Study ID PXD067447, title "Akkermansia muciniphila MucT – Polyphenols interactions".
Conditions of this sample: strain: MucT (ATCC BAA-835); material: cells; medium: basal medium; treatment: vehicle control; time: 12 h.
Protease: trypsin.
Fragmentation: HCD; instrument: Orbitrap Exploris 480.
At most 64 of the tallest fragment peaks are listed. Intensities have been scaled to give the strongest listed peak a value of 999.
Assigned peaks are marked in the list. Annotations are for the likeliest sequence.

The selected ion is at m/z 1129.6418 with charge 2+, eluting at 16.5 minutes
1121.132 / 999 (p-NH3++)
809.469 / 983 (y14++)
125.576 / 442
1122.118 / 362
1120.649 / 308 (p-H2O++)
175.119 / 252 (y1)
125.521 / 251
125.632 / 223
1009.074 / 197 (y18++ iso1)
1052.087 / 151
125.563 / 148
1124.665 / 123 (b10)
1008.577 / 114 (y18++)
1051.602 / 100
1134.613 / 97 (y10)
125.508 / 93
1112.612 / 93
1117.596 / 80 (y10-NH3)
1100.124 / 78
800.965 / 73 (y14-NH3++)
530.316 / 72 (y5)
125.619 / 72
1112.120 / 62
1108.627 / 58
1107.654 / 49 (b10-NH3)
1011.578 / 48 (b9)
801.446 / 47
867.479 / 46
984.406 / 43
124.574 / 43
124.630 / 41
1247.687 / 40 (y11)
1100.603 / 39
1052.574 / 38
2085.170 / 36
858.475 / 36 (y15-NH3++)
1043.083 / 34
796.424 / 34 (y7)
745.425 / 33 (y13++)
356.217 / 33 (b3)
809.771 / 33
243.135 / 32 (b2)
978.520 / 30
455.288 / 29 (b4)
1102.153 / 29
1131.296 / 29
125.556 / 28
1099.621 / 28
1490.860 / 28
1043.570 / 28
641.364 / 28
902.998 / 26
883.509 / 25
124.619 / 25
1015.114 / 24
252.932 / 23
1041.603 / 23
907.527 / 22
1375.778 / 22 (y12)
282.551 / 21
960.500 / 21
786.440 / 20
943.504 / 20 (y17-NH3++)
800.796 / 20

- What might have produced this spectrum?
  LEIVADKNKIPLQHEAAGRR
Assignment confidence: very strong

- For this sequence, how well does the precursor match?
  Computed m/z 1129.6400, giving +1.6 ppm error.

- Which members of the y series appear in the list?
  y1, y5, y7, y10, y11, y12, y13, y14 and y18.